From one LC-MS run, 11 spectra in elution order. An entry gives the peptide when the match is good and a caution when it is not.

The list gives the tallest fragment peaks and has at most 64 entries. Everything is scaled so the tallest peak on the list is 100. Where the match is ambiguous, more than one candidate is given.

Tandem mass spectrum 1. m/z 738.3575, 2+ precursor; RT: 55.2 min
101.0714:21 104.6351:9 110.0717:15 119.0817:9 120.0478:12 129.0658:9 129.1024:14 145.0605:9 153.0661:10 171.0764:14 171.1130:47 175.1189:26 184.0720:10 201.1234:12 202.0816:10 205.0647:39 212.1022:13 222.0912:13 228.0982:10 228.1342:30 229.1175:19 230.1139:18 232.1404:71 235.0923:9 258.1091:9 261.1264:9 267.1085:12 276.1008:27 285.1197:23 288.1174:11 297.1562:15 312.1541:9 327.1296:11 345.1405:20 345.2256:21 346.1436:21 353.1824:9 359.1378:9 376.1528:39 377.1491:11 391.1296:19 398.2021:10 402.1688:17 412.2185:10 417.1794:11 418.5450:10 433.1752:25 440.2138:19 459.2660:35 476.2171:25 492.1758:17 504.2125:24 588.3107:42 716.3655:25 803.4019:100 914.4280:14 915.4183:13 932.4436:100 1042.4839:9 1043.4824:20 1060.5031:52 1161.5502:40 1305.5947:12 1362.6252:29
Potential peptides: {"IGGSTQESQENIGR": 0.99}
Labelled peaks:
101.0714 21 Imm-Q
104.6351 9 unassigned
110.0717 15 unassigned
119.0817 9 unassigned
120.0478 12 unassigned
129.0658 9 unassigned
129.1024 14 unassigned
145.0605 9 internal-GS
153.0661 10 unassigned
171.0764 14 unassigned
171.1130 47 b2
175.1189 26 y1
184.0720 10 internal-GGS-H2O
201.1234 12 unassigned
202.0816 10 internal-GGS
205.0647 39 unassigned
212.1022 13 internal-TQ-H2O
222.0912 13 unassigned
228.0982 10 unassigned
228.1342 30 b3
229.1175 19 unassigned
230.1139 18 internal-TQ
232.1404 71 y2
235.0923 9 unassigned
258.1091 9 internal-QE
261.1264 9 unassigned
267.1085 12 unassigned
276.1008 27 unassigned
285.1197 23 unassigned
288.1174 11 unassigned
297.1562 15 b4-H2O
312.1541 9 unassigned
327.1296 11 internal-QES-H2O
345.1405 20 internal-QES
345.2256 21 y3
346.1436 21 unassigned
353.1824 9 unassigned
359.1378 9 unassigned
376.1528 39 unassigned
377.1491 11 unassigned
391.1296 19 unassigned
398.2021 10 b5-H2O
402.1688 17 unassigned
412.2185 10 unassigned
417.1794 11 unassigned
418.5450 10 unassigned
433.1752 25 unassigned
440.2138 19 unassigned
459.2660 35 y4
476.2171 25 unassigned
492.1758 17 unassigned
504.2125 24 unassigned
588.3107 42 y5
716.3655 25 y6
803.4019 100 y7
914.4280 14 y8-H2O
915.4183 13 y8-NH3
932.4436 100 y8
1042.4839 9 y9-H2O
1043.4824 20 y9-NH3
1060.5031 52 y9
1161.5502 40 y10
1305.5947 12 y12
1362.6252 29 y13

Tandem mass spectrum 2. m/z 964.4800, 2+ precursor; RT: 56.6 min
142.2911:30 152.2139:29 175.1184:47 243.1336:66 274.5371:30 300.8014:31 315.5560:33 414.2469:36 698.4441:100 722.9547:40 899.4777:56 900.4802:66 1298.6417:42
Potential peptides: {"LEEASVPASDDDKRPAAR selected as M+1": 0.90}
Labelled peaks:
142.2911 30 unassigned
152.2139 29 unassigned
175.1184 47 y1
243.1336 66 b2
274.5371 30 unassigned
300.8014 31 unassigned
315.5560 33 unassigned
414.2469 36 y4
698.4441 100 y6
722.9547 40 unassigned
899.4777 56 unassigned
900.4802 66 unassigned
1298.6417 42 y12

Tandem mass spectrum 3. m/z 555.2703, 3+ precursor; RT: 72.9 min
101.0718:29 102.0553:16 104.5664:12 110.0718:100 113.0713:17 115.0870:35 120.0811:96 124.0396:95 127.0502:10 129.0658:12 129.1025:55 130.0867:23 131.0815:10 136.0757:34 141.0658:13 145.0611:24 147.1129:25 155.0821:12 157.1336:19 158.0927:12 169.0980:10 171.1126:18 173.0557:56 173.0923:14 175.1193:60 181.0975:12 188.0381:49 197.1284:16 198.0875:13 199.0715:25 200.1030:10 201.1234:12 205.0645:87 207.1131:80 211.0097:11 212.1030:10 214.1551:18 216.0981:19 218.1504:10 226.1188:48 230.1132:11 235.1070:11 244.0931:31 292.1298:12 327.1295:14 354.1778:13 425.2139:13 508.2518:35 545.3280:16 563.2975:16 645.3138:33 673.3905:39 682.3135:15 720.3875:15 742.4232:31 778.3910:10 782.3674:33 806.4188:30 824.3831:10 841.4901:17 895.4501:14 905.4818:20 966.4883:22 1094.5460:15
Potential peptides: {"N(+0.98)GATPQQAIHHGFER": 0.90}
Labelled peaks:
101.0718 29 Imm-Q
102.0553 16 Imm-E
104.5664 12 unassigned
110.0718 100 Imm-H
113.0713 17 unassigned
115.0870 35 unassigned
120.0811 96 Imm-F
124.0396 95 unassigned
127.0502 10 unassigned
129.0658 12 unassigned
129.1025 55 unassigned
130.0867 23 unassigned
131.0815 10 unassigned
136.0757 34 unassigned
141.0658 13 unassigned
145.0611 24 a2
147.1129 25 unassigned
155.0821 12 unassigned
157.1336 19 unassigned
158.0927 12 y1-NH3
169.0980 10 unassigned
171.1126 18 unassigned
173.0557 56 b2
173.0923 14 unassigned
175.1193 60 y1
181.0975 12 unassigned
188.0381 49 unassigned
197.1284 16 unassigned
198.0875 13 unassigned
199.0715 25 unassigned
200.1030 10 unassigned
201.1234 12 unassigned
205.0645 87 unassigned
207.1131 80 unassigned
211.0097 11 unassigned
212.1030 10 internal-GAT-H2O
214.1551 18 unassigned
216.0981 19 a3
218.1504 10 unassigned
226.1188 48 y3²⁺
230.1132 11 internal-GAT
235.1070 11 unassigned
244.0931 31 b3
292.1298 12 unassigned
327.1295 14 b4-H2O
354.1778 13 internal-PQQ
425.2139 13 internal-PQQA
508.2518 35 y4
545.3280 16 unassigned
563.2975 16 unassigned
645.3138 33 y5
673.3905 39 unassigned
682.3135 15 unassigned
720.3875 15 unassigned
742.4232 31 unassigned
778.3910 10 unassigned
782.3674 33 y6
806.4188 30 unassigned
824.3831 10 unassigned
841.4901 17 unassigned
895.4501 14 y7
905.4818 20 unassigned
966.4883 22 y8
1094.5460 15 y9

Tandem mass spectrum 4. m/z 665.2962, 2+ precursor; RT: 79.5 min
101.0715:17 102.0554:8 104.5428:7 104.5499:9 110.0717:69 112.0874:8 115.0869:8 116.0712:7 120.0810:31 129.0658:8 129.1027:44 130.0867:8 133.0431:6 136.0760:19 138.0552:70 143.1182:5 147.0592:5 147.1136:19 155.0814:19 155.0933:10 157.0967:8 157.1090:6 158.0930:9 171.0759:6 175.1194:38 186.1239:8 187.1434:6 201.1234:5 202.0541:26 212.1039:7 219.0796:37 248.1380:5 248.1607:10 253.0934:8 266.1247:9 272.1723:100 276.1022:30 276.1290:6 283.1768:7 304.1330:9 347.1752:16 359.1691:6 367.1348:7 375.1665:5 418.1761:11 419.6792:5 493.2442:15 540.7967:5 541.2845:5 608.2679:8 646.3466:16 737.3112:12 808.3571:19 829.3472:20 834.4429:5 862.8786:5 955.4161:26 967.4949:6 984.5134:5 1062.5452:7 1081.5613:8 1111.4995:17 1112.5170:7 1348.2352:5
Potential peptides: {"AM(+15.99)GVFAEDC(+71.04)ATK": 0.75}
Labelled peaks:
101.0715 17 unassigned
102.0554 8 Imm-E
104.5428 7 unassigned
104.5499 9 unassigned
110.0717 69 unassigned
112.0874 8 unassigned
115.0869 8 unassigned
116.0712 7 unassigned
120.0810 31 Imm-F
129.0658 8 unassigned
129.1027 44 y1-H2O
130.0867 8 y1-NH3
133.0431 6 unassigned
136.0760 19 unassigned
138.0552 70 unassigned
143.1182 5 unassigned
147.0592 5 unassigned
147.1136 19 y1
155.0814 19 b2-CH4SO
155.0933 10 unassigned
157.0967 8 unassigned
157.1090 6 unassigned
158.0930 9 unassigned
171.0759 6 unassigned
175.1194 38 unassigned
186.1239 8 unassigned
187.1434 6 unassigned
201.1234 5 unassigned
202.0541 26 unassigned
212.1039 7 b3-CH4SO
219.0796 37 b2
248.1380 5 unassigned
248.1607 10 y2
253.0934 8 unassigned
266.1247 9 unassigned
272.1723 100 unassigned
276.1022 30 b3
276.1290 6 unassigned
283.1768 7 unassigned
304.1330 9 internal-M(+15.99)GV
347.1752 16 a4
359.1691 6 unassigned
367.1348 7 unassigned
375.1665 5 b4
418.1761 11 unassigned
419.6792 5 unassigned
493.2442 15 y4
540.7967 5 unassigned
541.2845 5 unassigned
608.2679 8 y5
646.3466 16 unassigned
737.3112 12 y6
808.3571 19 y7
829.3472 20 unassigned
834.4429 5 unassigned
862.8786 5 unassigned
955.4161 26 y8
967.4949 6 unassigned
984.5134 5 unassigned
1062.5452 7 unassigned
1081.5613 8 unassigned
1111.4995 17 y10
1112.5170 7 unassigned
1348.2352 5 unassigned

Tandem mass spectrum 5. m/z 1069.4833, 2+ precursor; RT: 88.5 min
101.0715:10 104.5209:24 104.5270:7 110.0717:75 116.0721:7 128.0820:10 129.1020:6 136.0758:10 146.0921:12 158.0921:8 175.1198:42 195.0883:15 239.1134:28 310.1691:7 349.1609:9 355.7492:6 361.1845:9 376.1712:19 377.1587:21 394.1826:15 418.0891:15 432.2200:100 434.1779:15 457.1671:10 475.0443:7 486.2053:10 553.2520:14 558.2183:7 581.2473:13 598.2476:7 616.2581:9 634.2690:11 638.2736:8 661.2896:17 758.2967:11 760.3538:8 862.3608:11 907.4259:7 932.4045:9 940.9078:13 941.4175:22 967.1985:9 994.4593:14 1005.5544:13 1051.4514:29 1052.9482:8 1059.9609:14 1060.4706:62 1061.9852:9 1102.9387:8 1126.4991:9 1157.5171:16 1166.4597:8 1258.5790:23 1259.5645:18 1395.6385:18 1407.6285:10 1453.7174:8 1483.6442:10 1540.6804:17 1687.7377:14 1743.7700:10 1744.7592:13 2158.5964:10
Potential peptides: {"QQHGFGSHTYSFVNDAGER selected as M+1": 0.99}
Labelled peaks:
101.0715 10 a1
104.5209 24 unassigned
104.5270 7 unassigned
110.0717 75 Imm-H
116.0721 7 unassigned
128.0820 10 unassigned
129.1020 6 unassigned
136.0758 10 Imm-Y
146.0921 12 unassigned
158.0921 8 y1-NH3
175.1198 42 y1
195.0883 15 internal-HG
239.1134 28 b2-H2O
310.1691 7 unassigned
349.1609 9 unassigned
355.7492 6 unassigned
361.1845 9 y3
376.1712 19 b3-H2O
377.1587 21 b3-NH3
394.1826 15 b3
418.0891 15 unassigned
432.2200 100 y4
434.1779 15 b4-NH3
457.1671 10 unassigned
475.0443 7 unassigned
486.2053 10 unassigned
553.2520 14 unassigned
558.2183 7 unassigned
581.2473 13 b5-NH3
598.2476 7 unassigned
616.2581 9 unassigned
634.2690 11 unassigned
638.2736 8 b6-NH3
661.2896 17 y6
758.2967 11 unassigned
760.3538 8 y7
862.3608 11 b8-NH3
907.4259 7 y8
932.4045 9 y17-NH3²⁺
940.9078 13 y17²⁺
941.4175 22 y17²⁺+i
967.1985 9 unassigned
994.4593 14 y9
1005.5544 13 unassigned
1051.4514 29 unassigned
1052.9482 8 unassigned
1059.9609 14 precursor-H2O²⁺
1060.4706 62 precursor-NH3²⁺
1061.9852 9 unassigned
1102.9387 8 unassigned
1126.4991 9 unassigned
1157.5171 16 y10
1166.4597 8 unassigned
1258.5790 23 y11
1259.5645 18 unassigned
1395.6385 18 y12
1407.6285 10 unassigned
1453.7174 8 unassigned
1483.6442 10 unassigned
1540.6804 17 unassigned
1687.7377 14 b15-H2O
1743.7700 10 y16
1744.7592 13 y16+i
2158.5964 10 unassigned

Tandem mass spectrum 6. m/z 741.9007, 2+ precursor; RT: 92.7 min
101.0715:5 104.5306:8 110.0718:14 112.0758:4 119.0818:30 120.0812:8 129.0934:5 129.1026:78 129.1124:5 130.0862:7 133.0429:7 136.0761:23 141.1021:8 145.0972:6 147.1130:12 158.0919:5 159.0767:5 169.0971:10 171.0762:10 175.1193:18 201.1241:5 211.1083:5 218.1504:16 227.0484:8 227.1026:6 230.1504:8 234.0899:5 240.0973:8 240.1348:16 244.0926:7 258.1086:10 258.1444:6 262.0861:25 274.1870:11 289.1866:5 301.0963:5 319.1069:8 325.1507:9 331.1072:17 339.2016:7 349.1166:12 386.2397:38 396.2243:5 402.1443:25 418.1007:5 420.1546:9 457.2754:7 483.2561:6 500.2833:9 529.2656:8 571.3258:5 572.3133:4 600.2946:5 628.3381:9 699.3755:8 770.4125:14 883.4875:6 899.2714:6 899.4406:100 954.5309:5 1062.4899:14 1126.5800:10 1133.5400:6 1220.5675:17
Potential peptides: {"(+27.99)-VTKGDALAAGNAPAAK": 0.90}
Labelled peaks:
101.0715 5 unassigned
104.5306 8 unassigned
110.0718 14 unassigned
112.0758 4 unassigned
119.0818 30 unassigned
120.0812 8 unassigned
129.0934 5 unassigned
129.1026 78 y1-H2O
129.1124 5 unassigned
130.0862 7 y1-NH3
133.0429 7 unassigned
136.0761 23 unassigned
141.1021 8 unassigned
145.0972 6 unassigned
147.1130 12 y1
158.0919 5 unassigned
159.0767 5 unassigned
169.0971 10 unassigned
171.0762 10 unassigned
175.1193 18 unassigned
201.1241 5 a2
211.1083 5 b2-H2O
218.1504 16 y2
227.0484 8 unassigned
227.1026 6 unassigned
230.1504 8 unassigned
234.0899 5 unassigned
240.0973 8 unassigned
240.1348 16 internal-APA
244.0926 7 internal-GDA
258.1086 10 unassigned
258.1444 6 unassigned
262.0861 25 unassigned
274.1870 11 unassigned
289.1866 5 y3
301.0963 5 unassigned
319.1069 8 unassigned
325.1507 9 unassigned
331.1072 17 unassigned
339.2016 7 b3-H2O
349.1166 12 unassigned
386.2397 38 y4
396.2243 5 b4-H2O
402.1443 25 unassigned
418.1007 5 unassigned
420.1546 9 unassigned
457.2754 7 y5
483.2561 6 unassigned
500.2833 9 unassigned
529.2656 8 b5
571.3258 5 y6
572.3133 4 unassigned
600.2946 5 b6
628.3381 9 y7
699.3755 8 y8
770.4125 14 y9
883.4875 6 y10
899.2714 6 unassigned
899.4406 100 unassigned
954.5309 5 y11
1062.4899 14 unassigned
1126.5800 10 y13
1133.5400 6 unassigned
1220.5675 17 unassigned

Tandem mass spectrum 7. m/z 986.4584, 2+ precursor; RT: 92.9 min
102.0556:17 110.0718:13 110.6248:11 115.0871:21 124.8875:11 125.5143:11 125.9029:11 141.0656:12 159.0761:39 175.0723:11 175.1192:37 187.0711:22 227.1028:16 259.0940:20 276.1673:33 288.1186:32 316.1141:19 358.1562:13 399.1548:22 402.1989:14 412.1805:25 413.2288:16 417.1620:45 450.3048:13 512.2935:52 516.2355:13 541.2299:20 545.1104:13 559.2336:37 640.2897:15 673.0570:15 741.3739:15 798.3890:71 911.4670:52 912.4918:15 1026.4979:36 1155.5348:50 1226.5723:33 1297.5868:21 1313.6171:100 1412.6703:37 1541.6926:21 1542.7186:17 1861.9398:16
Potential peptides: {"AATGEEVSAEDLGGGDVHTR selected as M+1": 0.99}
Labelled peaks:
102.0556 17 Imm-E
110.0718 13 Imm-H
110.6248 11 unassigned
115.0871 21 a2
124.8875 11 unassigned
125.5143 11 unassigned
125.9029 11 unassigned
141.0656 12 internal-TG-H2O
159.0761 39 internal-TG
175.0723 11 unassigned
175.1192 37 y1
187.0711 22 internal-GE
227.1028 16 unassigned
259.0940 20 internal-EE
276.1673 33 y2
288.1186 32 internal-TGE
316.1141 19 internal-GEE
358.1562 13 unassigned
399.1548 22 unassigned
402.1989 14 unassigned
412.1805 25 b5-H2O
413.2288 16 y3
417.1620 45 internal-TGEE
450.3048 13 unassigned
512.2935 52 y4
516.2355 13 unassigned
541.2299 20 b6-H2O
545.1104 13 unassigned
559.2336 37 b6
640.2897 15 b7-H2O
673.0570 15 unassigned
741.3739 15 y7
798.3890 71 y8
911.4670 52 y9
912.4918 15 unassigned
1026.4979 36 y10
1155.5348 50 y11
1226.5723 33 y12
1297.5868 21 unassigned
1313.6171 100 y13
1412.6703 37 y14
1541.6926 21 y15
1542.7186 17 unassigned
1861.9398 16 unassigned

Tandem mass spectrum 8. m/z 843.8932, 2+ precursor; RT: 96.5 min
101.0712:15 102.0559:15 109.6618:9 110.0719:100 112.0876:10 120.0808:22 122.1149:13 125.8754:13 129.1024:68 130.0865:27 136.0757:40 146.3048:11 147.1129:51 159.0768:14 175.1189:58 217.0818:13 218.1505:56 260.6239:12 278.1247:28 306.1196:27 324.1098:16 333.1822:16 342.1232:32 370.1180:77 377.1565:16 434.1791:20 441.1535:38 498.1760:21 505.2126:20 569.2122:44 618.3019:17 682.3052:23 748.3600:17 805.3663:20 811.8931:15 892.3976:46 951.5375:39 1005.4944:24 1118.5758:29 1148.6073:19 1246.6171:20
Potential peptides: {"(+27.99)-M(+15.99)GHAGALISGGADTADAK": 0.85}
Labelled peaks:
101.0712 15 unassigned
102.0559 15 unassigned
109.6618 9 unassigned
110.0719 100 Imm-H
112.0876 10 unassigned
120.0808 22 unassigned
122.1149 13 unassigned
125.8754 13 unassigned
129.1024 68 y1-H2O
130.0865 27 y1-NH3
136.0757 40 unassigned
146.3048 11 unassigned
147.1129 51 y1
159.0768 14 unassigned
175.1189 58 unassigned
217.0818 13 internal-DT
218.1505 56 y2
260.6239 12 unassigned
278.1247 28 unassigned
306.1196 27 b3-CH4SO
324.1098 16 unassigned
333.1822 16 y3
342.1232 32 a3
370.1180 77 b3
377.1565 16 b4-CH4SO
434.1791 20 b5-CH4SO
441.1535 38 b4
498.1760 21 b5
505.2126 20 b6-CH4SO
569.2122 44 b6
618.3019 17 b7-CH4SO
682.3052 23 b7
748.3600 17 y8
805.3663 20 y9
811.8931 15 precursor-CH4SO²⁺
892.3976 46 y10
951.5375 39 unassigned
1005.4944 24 y11
1118.5758 29 y12
1148.6073 19 unassigned
1246.6171 20 y14

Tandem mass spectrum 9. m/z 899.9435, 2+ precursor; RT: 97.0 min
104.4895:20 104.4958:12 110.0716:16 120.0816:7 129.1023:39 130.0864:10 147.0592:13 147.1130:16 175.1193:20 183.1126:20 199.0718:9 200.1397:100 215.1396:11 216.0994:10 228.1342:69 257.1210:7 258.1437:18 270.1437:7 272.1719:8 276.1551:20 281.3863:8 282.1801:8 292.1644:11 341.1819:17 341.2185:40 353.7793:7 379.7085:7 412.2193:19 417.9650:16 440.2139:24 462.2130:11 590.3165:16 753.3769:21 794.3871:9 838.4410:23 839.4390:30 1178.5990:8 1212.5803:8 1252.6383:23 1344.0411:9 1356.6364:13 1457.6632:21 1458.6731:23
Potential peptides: {"NLLTGSGSESVYKADEK selected as M+1": 0.99}
Labelled peaks:
104.4895 20 unassigned
104.4958 12 unassigned
110.0716 16 unassigned
120.0816 7 unassigned
129.1023 39 y1-H2O
130.0864 10 y1-NH3
147.0592 13 unassigned
147.1130 16 y1
175.1193 20 unassigned
183.1126 20 unassigned
199.0718 9 unassigned
200.1397 100 a2
215.1396 11 internal-LT
216.0994 10 unassigned
228.1342 69 b2
257.1210 7 unassigned
258.1437 18 y2-H2O
270.1437 7 unassigned
272.1719 8 unassigned
276.1551 20 y2
281.3863 8 unassigned
282.1801 8 unassigned
292.1644 11 internal-YK
341.1819 17 unassigned
341.2185 40 b3
353.7793 7 unassigned
379.7085 7 unassigned
412.2193 19 unassigned
417.9650 16 unassigned
440.2139 24 unassigned
462.2130 11 y4
590.3165 16 y5
753.3769 21 y6
794.3871 9 unassigned
838.4410 23 unassigned
839.4390 30 unassigned
1178.5990 8 unassigned
1212.5803 8 y11
1252.6383 23 unassigned
1344.0411 9 unassigned
1356.6364 13 y13
1457.6632 21 y14
1458.6731 23 y14+i

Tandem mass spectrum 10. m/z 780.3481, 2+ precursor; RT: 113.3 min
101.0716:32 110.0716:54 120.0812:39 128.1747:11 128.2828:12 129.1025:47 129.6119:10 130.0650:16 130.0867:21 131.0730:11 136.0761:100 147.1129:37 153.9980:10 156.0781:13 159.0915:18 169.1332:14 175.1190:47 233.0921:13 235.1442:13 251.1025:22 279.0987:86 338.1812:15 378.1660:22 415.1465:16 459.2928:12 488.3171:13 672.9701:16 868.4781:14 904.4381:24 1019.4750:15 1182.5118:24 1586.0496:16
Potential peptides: {"YDVYDN(+0.98)NDTLQAK": 0.50, "YDVYDNN(+0.98)DTLQAK": 0.45}
Labelled peaks for the leading candidate:
101.0716 32 Imm-Q
110.0716 54 unassigned
120.0812 39 unassigned
128.1747 11 unassigned
128.2828 12 unassigned
129.1025 47 y1-H2O
129.6119 10 unassigned
130.0650 16 unassigned
130.0867 21 y1-NH3
131.0730 11 unassigned
136.0761 100 Imm-Y
147.1129 37 y1
153.9980 10 unassigned
156.0781 13 unassigned
159.0915 18 unassigned
169.1332 14 unassigned
175.1190 47 unassigned
233.0921 13 unassigned
235.1442 13 unassigned
251.1025 22 a2
279.0987 86 b2
338.1812 15 unassigned
378.1660 22 b3
415.1465 16 unassigned
459.2928 12 y4
488.3171 13 unassigned
672.9701 16 unassigned
868.4781 14 unassigned
904.4381 24 y8
1019.4750 15 y9
1182.5118 24 unassigned
1586.0496 16 unassigned

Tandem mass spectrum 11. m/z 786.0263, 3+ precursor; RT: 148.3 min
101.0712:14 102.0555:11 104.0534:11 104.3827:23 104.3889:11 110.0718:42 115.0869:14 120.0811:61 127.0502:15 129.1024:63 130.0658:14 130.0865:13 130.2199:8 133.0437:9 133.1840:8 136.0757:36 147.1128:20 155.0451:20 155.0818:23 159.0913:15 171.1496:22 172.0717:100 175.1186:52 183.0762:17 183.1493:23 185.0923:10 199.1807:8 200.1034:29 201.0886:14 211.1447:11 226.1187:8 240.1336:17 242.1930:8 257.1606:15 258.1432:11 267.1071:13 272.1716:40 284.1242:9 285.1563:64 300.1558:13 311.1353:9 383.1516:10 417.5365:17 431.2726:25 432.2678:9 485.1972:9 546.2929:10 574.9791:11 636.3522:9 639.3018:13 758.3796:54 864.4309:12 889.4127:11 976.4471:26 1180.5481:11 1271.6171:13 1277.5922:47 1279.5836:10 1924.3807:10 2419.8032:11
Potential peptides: {"GNLLC(+57.02)SSTTGSPGFSMPDDAGKR selected as M+1": 0.90}
Labelled peaks:
101.0712 14 unassigned
102.0555 11 unassigned
104.0534 11 Imm-M
104.3827 23 unassigned
104.3889 11 unassigned
110.0718 42 unassigned
115.0869 14 unassigned
120.0811 61 Imm-F
127.0502 15 unassigned
129.1024 63 unassigned
130.0658 14 unassigned
130.0865 13 unassigned
130.2199 8 unassigned
133.0437 9 Imm-C(cam)
133.1840 8 unassigned
136.0757 36 unassigned
147.1128 20 unassigned
155.0451 20 b2-NH3
155.0818 23 internal-PG
159.0913 15 unassigned
171.1496 22 unassigned
172.0717 100 b2
175.1186 52 y1
183.0762 17 unassigned
183.1493 23 unassigned
185.0923 10 internal-SP
199.1807 8 unassigned
200.1034 29 unassigned
201.0886 14 unassigned
211.1447 11 unassigned
226.1187 8 unassigned
240.1336 17 unassigned
242.1930 8 unassigned
257.1606 15 a3
258.1432 11 unassigned
267.1071 13 unassigned
272.1716 40 unassigned
284.1242 9 unassigned
285.1563 64 b3
300.1558 13 unassigned
311.1353 9 unassigned
383.1516 10 unassigned
417.5365 17 unassigned
431.2726 25 y4
432.2678 9 unassigned
485.1972 9 unassigned
546.2929 10 y5
574.9791 11 unassigned
636.3522 9 unassigned
639.3018 13 y12²⁺
758.3796 54 y7
864.4309 12 unassigned
889.4127 11 y8
976.4471 26 y9
1180.5481 11 y11
1271.6171 13 unassigned
1277.5922 47 y12
1279.5836 10 unassigned
1924.3807 10 unassigned
2419.8032 11 unassigned

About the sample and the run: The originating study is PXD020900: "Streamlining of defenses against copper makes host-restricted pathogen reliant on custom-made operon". Derived from Bordetella bronchiseptica. The sample: material: cells; medium: Stainer-Scholte medium. Digested with trypsin. Acquisition instrument: Q Exactive.